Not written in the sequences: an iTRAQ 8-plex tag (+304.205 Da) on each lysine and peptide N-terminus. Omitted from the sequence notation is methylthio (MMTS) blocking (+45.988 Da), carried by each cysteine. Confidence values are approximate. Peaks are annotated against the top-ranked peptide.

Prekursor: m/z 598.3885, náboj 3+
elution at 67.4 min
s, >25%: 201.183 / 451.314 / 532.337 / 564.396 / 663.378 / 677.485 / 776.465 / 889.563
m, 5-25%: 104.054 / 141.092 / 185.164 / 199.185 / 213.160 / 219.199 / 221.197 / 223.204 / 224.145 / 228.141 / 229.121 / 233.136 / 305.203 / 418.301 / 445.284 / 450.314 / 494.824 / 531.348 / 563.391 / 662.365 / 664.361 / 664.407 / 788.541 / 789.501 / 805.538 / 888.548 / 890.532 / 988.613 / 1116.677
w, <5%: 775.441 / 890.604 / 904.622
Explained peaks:
451.314  y1
564.396  y2
677.485  y3
805.538  y4
904.622  y5
418.301  b1
532.337  b2
663.378  b3
776.465  b4
889.563  b5
988.613  b6
1116.677  b7
185.164  int LV-CO
213.160  int LV
104.054  Imm-M
Rank 1: LNMILVQILK
Probability: 99%
Chemical formula: C69[13C]14H149N19[15N]2O19S
Mass error: -1.8 ppm
Matched intensity: 70%
Cleavages seen: 9 of 9
Source protein: Exportin-1 (XPO1, O14980)
Taxon: Homo sapiens
Order not shown by the fragments: none

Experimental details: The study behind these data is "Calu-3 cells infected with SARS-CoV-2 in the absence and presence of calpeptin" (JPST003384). The biological source of the sample is Homo sapiens. Sample conditions: strain: Calu-3; material: cells. Digestion of the proteins employed trypsin. Data were collected on TripleTOF 5600.